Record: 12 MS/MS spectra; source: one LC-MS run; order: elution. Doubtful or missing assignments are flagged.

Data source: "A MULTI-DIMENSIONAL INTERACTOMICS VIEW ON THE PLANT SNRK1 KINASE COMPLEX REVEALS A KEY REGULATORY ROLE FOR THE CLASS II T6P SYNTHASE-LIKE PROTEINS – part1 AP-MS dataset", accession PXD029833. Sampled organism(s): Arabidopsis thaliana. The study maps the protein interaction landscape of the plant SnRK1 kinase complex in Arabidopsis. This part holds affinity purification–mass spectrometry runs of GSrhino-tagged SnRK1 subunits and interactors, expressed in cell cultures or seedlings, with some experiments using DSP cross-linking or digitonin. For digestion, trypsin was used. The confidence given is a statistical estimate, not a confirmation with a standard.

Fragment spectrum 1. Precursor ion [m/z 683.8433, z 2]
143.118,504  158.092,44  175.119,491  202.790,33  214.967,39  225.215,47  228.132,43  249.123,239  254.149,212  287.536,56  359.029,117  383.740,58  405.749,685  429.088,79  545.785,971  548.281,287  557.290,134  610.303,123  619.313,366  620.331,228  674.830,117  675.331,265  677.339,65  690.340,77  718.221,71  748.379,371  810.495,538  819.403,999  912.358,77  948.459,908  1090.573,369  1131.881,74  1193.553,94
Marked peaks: 175.12 (y1+) | 677.34 (y5+) | 748.38 (y6+) | 948.46 (y8+) | 1090.57 (y9+) | 545.79 (y9++) | 610.30 (y10++) | 548.28 (b4+) | 619.31 (b5+) | 690.34 (b6+) | 819.40 (b7+) | 158.09 (y1-NH3+) | 249.12 (a2+) | 674.83 (precursor-H2O++) | 675.33 (precursor-NH3++)
Peptide: FEK(+14.02)EAAEMNKR
Match probability: 90%
Modifications: methylation on K3 | Chemical formula: C58H95N17O19S | Matched intensity: 65% | Precursor neutral mass: 1365.672 Da

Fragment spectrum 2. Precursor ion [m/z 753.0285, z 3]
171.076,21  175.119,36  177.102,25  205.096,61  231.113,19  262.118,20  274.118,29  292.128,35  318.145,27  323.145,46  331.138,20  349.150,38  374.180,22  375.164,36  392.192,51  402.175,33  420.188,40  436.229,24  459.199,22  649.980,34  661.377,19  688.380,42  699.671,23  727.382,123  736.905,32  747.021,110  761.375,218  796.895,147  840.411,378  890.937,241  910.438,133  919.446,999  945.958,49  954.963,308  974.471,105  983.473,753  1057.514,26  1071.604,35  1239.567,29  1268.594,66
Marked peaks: 175.12 (y1+) | 727.38 (y6+) | 1268.59 (y11+) | 761.38 (y13++) | 796.90 (y14++) | 840.41 (y15++) | 890.94 (y16++) | 919.45 (y17++) | 954.96 (y18++) | 983.47 (y19++) | 292.13 (b3+) | 349.15 (b4+) | 420.19 (b5+) | 910.44 (y17-H2O++) | 945.96 (y18-H2O++) | 974.47 (y19-H2O++) | 274.12 (b3-H2O+) | 331.14 (b4-H2O+) | 402.18 (b5-H2O+) | 459.20 (b6-H2O+) | 392.19 (a5+) | 747.02 (precursor-H2O+++) | 177.10 (internal-GF-CO) | 205.10 (internal-GF) | 262.12 (internal-GFG)
Peptide: SGFGAGTSAPRPQSNDSHQLSR
Match probability: 90%
Modifications: none | Chemical formula: C92H145N33O34 | Matched intensity: 90% | Precursor neutral mass: 2256.064 Da | Specificity: one end was not made by the enzyme

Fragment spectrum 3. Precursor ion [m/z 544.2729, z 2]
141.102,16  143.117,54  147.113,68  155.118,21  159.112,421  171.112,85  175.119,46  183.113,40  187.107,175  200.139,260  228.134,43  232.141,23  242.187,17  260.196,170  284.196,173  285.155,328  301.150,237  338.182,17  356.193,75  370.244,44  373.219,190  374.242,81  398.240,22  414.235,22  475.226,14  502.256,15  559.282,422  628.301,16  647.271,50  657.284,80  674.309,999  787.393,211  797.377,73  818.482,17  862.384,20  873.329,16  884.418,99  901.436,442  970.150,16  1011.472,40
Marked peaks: 175.12 (y1+) | 373.22 (y3+) | 559.28 (y5+) | 674.31 (y6+) | 787.39 (y7+) | 901.44 (y8+) | 187.11 (b2+) | 301.15 (b3+) | 414.24 (b4+) | 356.19 (y3-NH3+) | 657.28 (y6-NH3+) | 884.42 (y8-NH3+) | 159.11 (a2+) | 200.14 (internal-NI-CO) | 228.13 (internal-NI)
Peptide: SVNIN(+0.98)GEPTR
Match probability: 99%
Modifications: deamidation on N5 | Chemical formula: C44H74N14O18 | Matched intensity: 72% | Precursor neutral mass: 1086.531 Da

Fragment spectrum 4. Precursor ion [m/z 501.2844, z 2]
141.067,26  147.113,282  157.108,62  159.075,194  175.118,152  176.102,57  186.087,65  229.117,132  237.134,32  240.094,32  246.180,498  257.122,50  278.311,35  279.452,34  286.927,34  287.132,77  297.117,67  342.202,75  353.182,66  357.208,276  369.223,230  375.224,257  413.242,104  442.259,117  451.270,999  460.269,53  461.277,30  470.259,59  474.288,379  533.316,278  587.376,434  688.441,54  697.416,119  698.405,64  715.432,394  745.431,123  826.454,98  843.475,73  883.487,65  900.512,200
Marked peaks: 147.11 (y1+) | 246.18 (y2+) | 375.22 (y3+) | 474.29 (y4+) | 587.38 (y5+) | 715.43 (y6+) | 900.51 (y8+) | 159.08 (b2+) | 287.13 (b3+) | 357.21 (y3-H2O+) | 697.42 (y6-H2O+) | 698.41 (y6-NH3+) | 826.45 (y7-NH3+) | 413.24 (y7-H2O++) | 883.49 (y8-NH3+) | 141.07 (b2-H2O+) | 186.09 (internal-GQ) | 229.12 (internal-VE) | 257.12 (internal-QQ) | 342.20 (internal-LVE) | 470.26 (internal-QLVE)
Peptide: TGQQLVEVK
Match probability: 99%
Modifications: none | Chemical formula: C43H76N12O15 | Matched intensity: 60% | Precursor neutral mass: 1000.554 Da

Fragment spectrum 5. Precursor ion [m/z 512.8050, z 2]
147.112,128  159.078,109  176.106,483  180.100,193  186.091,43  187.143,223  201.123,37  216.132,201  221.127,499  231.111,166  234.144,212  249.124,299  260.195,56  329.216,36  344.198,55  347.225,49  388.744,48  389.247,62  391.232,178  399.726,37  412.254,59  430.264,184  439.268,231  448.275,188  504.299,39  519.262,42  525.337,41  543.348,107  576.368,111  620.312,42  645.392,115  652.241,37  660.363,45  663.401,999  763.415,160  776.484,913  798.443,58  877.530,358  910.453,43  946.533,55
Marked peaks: 147.11 (y1+) | 234.14 (y2+) | 448.28 (y4+) | 663.40 (y6+) | 776.48 (y7+) | 388.74 (y7++) | 877.53 (y8+) | 439.27 (y8++) | 249.12 (b2+) | 216.13 (y2-H2O+) | 430.26 (y4-H2O+) | 645.39 (y6-H2O+) | 231.11 (b2-H2O+) | 344.20 (b3-H2O+) | 221.13 (a2+) | 201.12 (internal-SL) | 329.22 (internal-LKS)
Peptide: FTLKSLTSK
Match probability: 80%
Runners-up: FTLSKLTSK (confidence 10%); FTLKSTLSK (confidence 5%)
Precursor neutral mass: 1023.595 Da

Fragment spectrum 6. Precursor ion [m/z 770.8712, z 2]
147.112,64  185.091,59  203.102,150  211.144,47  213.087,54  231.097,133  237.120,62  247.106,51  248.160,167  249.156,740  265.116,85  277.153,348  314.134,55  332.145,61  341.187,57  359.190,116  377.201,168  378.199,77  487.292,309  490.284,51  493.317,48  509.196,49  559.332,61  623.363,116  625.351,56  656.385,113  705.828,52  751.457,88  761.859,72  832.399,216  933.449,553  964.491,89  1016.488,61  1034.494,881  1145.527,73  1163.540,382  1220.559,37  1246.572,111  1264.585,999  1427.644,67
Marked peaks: 147.11 (y1+) | 248.16 (y2+) | 377.20 (y3+) | 490.28 (y4+) | 832.40 (y8+) | 933.45 (y9+) | 1034.49 (y10+) | 1163.54 (y11+) | 1264.59 (y12+) | 1427.64 (y13+) | 277.15 (b2+) | 378.20 (b3+) | 359.19 (y3-H2O+) | 1016.49 (y10-H2O+) | 1145.53 (y11-H2O+) | 1246.57 (y12-H2O+) | 249.16 (a2+) | 761.86 (precursor-H2O++) | 185.09 (internal-TT-H2O) | 203.10 (internal-TT) | 213.09 (internal-TE-H2O) | 231.10 (internal-TE) | 237.12 (internal-YT-CO) | 247.11 (internal-YT-H2O) | 265.12 (internal-YT) | 314.13 (internal-TET-H2O) | 332.15 (internal-TET)
Peptide: LYTETTD(-18.01)GSTIETK
Match probability: 85%
Modifications: dehydration on D7 | Chemical formula: C66H105N15O27 | Matched intensity: 84% | Precursor neutral mass: 1539.728 Da

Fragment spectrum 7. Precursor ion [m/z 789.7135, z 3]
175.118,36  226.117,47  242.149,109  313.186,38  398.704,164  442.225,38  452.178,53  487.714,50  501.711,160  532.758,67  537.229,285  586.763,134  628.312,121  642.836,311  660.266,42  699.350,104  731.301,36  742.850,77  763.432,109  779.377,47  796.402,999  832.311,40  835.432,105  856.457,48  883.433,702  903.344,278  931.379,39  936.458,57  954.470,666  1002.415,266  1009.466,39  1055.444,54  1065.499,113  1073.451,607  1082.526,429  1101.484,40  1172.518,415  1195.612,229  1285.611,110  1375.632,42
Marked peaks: none
Peptide: no confident match
Precursor neutral mass: 2366.119 Da

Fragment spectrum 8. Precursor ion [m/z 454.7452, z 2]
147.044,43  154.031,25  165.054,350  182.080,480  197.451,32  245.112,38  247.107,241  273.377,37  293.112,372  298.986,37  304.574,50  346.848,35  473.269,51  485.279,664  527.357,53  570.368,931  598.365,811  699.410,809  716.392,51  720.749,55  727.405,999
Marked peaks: 182.08 (y1+) | 485.28 (b5+) | 598.37 (b6+) | 727.41 (b7+) | 293.11 (y2-H2O+) | 570.37 (a6+) | 699.41 (a7+)
Peptide: RGTIGLEY
Match probability: 65%
Precursor neutral mass: 907.476 Da

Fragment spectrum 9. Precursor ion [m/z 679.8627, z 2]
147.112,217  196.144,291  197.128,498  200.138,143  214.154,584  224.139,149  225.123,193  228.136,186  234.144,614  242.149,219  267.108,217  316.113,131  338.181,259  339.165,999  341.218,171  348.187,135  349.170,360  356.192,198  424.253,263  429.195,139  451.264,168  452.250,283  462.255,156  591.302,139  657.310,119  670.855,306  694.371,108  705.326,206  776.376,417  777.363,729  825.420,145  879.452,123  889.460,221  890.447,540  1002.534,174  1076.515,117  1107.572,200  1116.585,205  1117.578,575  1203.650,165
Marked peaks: 147.11 (y1+) | 234.14 (y2+) | 349.17 (y3+) | 462.26 (y4+) | 591.30 (y5+) | 777.36 (y7+) | 890.45 (y8+) | 1117.58 (y10+) | 242.15 (b2+) | 356.19 (b3+) | 224.14 (b2-H2O+) | 225.12 (b2-NH3+) | 338.18 (b3-H2O+) | 339.17 (b3-NH3+) | 451.26 (b4-H2O+) | 452.25 (b4-NH3+) | 879.45 (b8-H2O+) | 1107.57 (b10-H2O+) | 214.15 (a2+) | 670.86 (precursor-H2O++) | 200.14 (internal-IN-CO) | 228.14 (internal-IN) | 316.11 (internal-ADE) | 341.22 (internal-INL) | 429.20 (internal-IADE)
Peptide: QINLIADEIN(+0.98)SK
Match probability: 98%
Modifications: deamidation on N10 | Chemical formula: C58H99N15O22 | Matched intensity: 70% | Precursor neutral mass: 1357.711 Da

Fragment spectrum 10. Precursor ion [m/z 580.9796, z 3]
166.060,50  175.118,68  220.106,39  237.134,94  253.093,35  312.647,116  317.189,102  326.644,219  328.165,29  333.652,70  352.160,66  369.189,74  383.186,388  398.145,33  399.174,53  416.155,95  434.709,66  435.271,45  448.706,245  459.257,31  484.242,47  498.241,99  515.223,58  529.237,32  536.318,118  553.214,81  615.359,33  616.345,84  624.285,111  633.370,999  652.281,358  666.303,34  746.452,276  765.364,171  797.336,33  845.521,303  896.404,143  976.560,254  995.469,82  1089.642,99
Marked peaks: 175.12 (y1+) | 435.27 (y3+) | 536.32 (y4+) | 633.37 (y5+) | 317.19 (y5++) | 746.45 (y6+) | 845.52 (y7+) | 976.56 (y8+) | 1089.64 (y9+) | 237.13 (b2+) | 352.16 (b3+) | 515.22 (b4+) | 652.28 (b5+) | 326.64 (b5++) | 765.36 (b6+) | 383.19 (b6++) | 896.40 (b7+) | 448.71 (b7++) | 995.47 (b8+) | 498.24 (b8++) | 615.36 (y5-H2O+) | 616.35 (y5-NH3+) | 624.29 (a5+) | 253.09 (internal-HD) | 416.16 (internal-HDY) | 459.26 (internal-LPTF) | 529.24 (internal-DYHL) | 553.21 (internal-HDYH)
Peptide: VHDYHLMVLPTFLR
Match probability: 99%
Modifications: none | Chemical formula: C82H125N21O19S | Matched intensity: 88% | Precursor neutral mass: 1739.917 Da | Specificity: one end was not made by the enzyme

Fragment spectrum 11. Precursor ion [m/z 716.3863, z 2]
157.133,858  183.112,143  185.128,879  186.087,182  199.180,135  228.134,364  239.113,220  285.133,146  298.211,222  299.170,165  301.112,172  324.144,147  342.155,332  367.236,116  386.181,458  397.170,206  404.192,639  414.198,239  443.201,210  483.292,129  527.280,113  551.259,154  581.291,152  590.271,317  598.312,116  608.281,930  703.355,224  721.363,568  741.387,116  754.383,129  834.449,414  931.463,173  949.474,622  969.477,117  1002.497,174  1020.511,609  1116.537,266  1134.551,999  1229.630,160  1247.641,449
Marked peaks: 404.19 (y3+) | 551.26 (y4+) | 608.28 (y5+) | 721.36 (y6+) | 834.45 (y7+) | 949.47 (y8+) | 1020.51 (y9+) | 1134.55 (y10+) | 1247.64 (y11+) | 185.13 (b2+) | 298.21 (b3+) | 483.29 (b5+) | 598.31 (b6+) | 386.18 (y3-H2O+) | 590.27 (y5-H2O+) | 703.36 (y6-H2O+) | 931.46 (y8-H2O+) | 1002.50 (y9-H2O+) | 1116.54 (y10-H2O+) | 1229.63 (y11-H2O+) | 581.29 (b6-NH3+) | 157.13 (a2+) | 186.09 (internal-NA) | 228.13 (internal-LN) | 239.11 (internal-HT) | 285.13 (internal-FH) | 299.17 (internal-LNA) | 301.11 (internal-NAD) | 342.16 (internal-GFH) | 414.20 (internal-LNAD) | 443.20 (internal-GFHT)
Peptide: ALLNADLIGFHTF
Match probability: 99%
Modifications: none | Chemical formula: C68H102N16O18 | Matched intensity: 90% | Precursor neutral mass: 1430.758 Da | Specificity: one end was not made by the enzyme

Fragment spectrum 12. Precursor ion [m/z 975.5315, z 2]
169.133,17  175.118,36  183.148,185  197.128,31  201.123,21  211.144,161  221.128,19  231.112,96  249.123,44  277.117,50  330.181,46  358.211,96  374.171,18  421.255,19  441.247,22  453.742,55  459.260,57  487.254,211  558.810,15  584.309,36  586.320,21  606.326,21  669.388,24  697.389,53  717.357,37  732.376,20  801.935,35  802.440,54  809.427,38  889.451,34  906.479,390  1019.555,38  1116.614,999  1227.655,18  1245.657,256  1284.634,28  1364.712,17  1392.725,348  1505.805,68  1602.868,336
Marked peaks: 175.12 (y1+) | 421.26 (y3+) | 809.43 (y6+) | 906.48 (y7+) | 1019.56 (y8+) | 1116.61 (y9+) | 558.81 (y9++) | 1245.66 (y10+) | 1392.73 (y11+) | 1505.81 (y12+) | 1602.87 (y13+) | 801.94 (y13++) | 249.12 (b2+) | 889.45 (y7-NH3+) | 1227.66 (y10-H2O+) | 231.11 (b2-H2O+) | 330.18 (b3-H2O+) | 221.13 (a2+) | 169.13 (internal-VP-CO) | 183.15 (internal-PI-CO) | 197.13 (internal-VP) | 201.12 (internal-TV) | 211.14 (internal-PI) | 277.12 (internal-FE) | 358.21 (internal-PIF) | 374.17 (internal-FEP) | 487.25 (internal-PIFE) | 584.31 (internal-PIFEP) | 697.39 (internal-PIFEPL) | 802.44 (y13++ 13C)
Peptide: FTVPIFEPLPPQYFVR
Match probability: 99%
Modifications: none | Chemical formula: C98H140N20O22 | Matched intensity: 93% | Precursor neutral mass: 1949.048 Da | Specificity: one end was not made by the enzyme